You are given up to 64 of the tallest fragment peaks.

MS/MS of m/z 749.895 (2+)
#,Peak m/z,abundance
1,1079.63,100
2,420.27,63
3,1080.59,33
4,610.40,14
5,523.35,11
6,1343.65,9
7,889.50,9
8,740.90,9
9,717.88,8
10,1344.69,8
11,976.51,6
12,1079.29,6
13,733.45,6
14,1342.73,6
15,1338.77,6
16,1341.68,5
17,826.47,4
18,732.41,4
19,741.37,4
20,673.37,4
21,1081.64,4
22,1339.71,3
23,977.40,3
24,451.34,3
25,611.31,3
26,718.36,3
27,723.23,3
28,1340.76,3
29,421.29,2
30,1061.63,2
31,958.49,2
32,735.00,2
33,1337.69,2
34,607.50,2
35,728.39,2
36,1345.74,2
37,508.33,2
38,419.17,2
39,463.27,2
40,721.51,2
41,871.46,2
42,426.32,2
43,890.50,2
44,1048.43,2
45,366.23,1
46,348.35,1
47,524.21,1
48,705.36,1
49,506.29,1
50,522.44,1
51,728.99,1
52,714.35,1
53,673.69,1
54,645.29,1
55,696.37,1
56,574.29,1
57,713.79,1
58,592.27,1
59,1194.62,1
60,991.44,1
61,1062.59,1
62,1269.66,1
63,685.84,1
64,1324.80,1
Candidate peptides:
* (tmtpro)-DPGVSESPPPGR [near certain]
Formula: C58[13C]7H104N16[15N]2O22 | Calculated monoisotopic mass: 1497.7748 Da | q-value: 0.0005 | Protein's organism: Homo sapiens | Stretches of unproven order: P2-V4, S5-E6, P9-R12
Peaks accounted for:
- 426.32: y4
- 523.35: y5
- 610.40: y6
- 826.47: y8
- 1079.63: y11
- 420.27: b1
- 673.37: b4
- 889.50: b6
- 976.51: b7
- 1061.63: y11-18
- 958.49: b7-18
- 732.41: a5
- 740.90: precursor-18^2+
- 421.29: b1 iso1
- 524.21: y5 iso1
- 611.31: y6 iso1
- 890.50: b6 iso1
- 977.40: b7 iso1
- 1080.59: y11 iso1

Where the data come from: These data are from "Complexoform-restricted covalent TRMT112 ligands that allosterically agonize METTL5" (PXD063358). Species of origin: Homo sapiens. Protein digestion was performed with trypsin. The spectra were recorded with CID fragmentation. Fragment masses are of low resolution, good to about 0.5 m/z.